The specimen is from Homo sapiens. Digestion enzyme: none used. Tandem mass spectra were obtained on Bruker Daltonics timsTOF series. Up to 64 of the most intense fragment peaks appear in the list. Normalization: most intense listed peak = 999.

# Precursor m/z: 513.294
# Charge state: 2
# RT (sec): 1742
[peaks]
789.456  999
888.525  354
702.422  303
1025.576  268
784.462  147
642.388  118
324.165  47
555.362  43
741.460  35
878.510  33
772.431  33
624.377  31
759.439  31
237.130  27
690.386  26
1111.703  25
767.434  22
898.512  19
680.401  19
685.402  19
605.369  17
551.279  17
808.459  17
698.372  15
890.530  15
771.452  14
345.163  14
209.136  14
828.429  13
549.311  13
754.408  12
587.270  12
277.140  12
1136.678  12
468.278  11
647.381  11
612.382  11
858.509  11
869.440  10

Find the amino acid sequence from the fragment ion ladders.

Precursor m/z = 513.294, charge = 2+, neutral mass = 1024.573 Da.

y series, reading in from the C-terminus, initial value water plus a proton (19.018):
y 605.369: +586.351 = an unresolved gap
y 702.422: +97.053 = P
y 789.456: +87.034 = S
y 888.525: +99.069 = V
What remains between the final y ion and the whole peptide (MH+)? 137.06 = H

In the b series, reading runs from the N-terminus and begins at a proton (1.007):
b2 237.130: +236.123 = a gap, perhaps H + V
b3 324.165: +87.035 = S
b 647.381: +323.216 = an unresolved gap
Whole peptide (MH+, less water) minus the last b ion: 360.19 = an unresolved gap

Given the precursor mass, the b ion at 647.381 and the y ion at 605.369 break bonds that are 226.16 apart: a mass that would fit L/I + L/I

Sequence with mass gaps: HVSP<226.16><360.19>.

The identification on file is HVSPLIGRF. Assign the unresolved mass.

LI weighs 226.168, for the gap of 226.16.
GRF weighs 360.191, for the gap of 360.19.
Calculated mass 1024.582 Da; observed 1024.573 Da.

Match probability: 0.99
Marked peaks: {"y7+": 789.456, "y8+": 888.525, "y6+": 702.422, "precursor+": 1025.576, "b3+": 324.165, "y7-NH3+": 772.431, "b2+": 237.130, "y6-NH3+": 685.402, "y5+": 605.369, "y7-H2O+": 771.452, "a2+": 209.136, "b6+": 647.381}